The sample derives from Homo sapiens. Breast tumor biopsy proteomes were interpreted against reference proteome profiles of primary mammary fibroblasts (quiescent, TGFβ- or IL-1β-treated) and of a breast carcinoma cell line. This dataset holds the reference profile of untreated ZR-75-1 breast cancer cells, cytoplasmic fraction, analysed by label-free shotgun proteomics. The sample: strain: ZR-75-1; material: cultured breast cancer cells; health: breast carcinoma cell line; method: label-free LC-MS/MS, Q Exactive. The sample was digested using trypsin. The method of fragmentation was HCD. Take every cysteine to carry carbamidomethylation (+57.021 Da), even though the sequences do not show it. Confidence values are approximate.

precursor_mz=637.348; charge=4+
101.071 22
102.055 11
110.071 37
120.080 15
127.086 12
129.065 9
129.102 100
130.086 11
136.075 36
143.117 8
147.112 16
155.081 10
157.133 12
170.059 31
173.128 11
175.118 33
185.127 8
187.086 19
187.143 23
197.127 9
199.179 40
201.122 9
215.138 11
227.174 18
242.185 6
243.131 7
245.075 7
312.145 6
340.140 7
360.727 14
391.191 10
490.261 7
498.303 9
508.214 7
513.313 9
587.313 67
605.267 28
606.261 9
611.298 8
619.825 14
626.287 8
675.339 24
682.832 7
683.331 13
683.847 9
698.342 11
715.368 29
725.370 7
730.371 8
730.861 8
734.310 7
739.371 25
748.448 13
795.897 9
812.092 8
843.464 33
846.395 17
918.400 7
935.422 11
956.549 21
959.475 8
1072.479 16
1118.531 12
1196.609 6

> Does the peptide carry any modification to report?
Modifications to report: none.

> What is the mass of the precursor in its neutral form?
2545.363 Da, the result of (m/z minus 1.00728) times 4.

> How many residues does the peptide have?
Length: 22 residues.

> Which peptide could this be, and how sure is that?
* IIDRIHGTEEGQQILKQPVSER [99%]

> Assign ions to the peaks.
101.071 immonium Q; 102.055 immonium E; 110.071 immonium H; 175.118 y1+; 199.179 a2+; 227.174 b2+; 391.191 y3+; 490.261 y4+; 498.303 b4+; 587.313 y5+; 675.339 b12++; 698.342 y6-NH3+; 715.368 y6+; 730.371 b13-H2O++; 730.861 b13-NH3++; 739.371 b13++; 748.448 b6+; 843.464 y7+; 956.549 y8+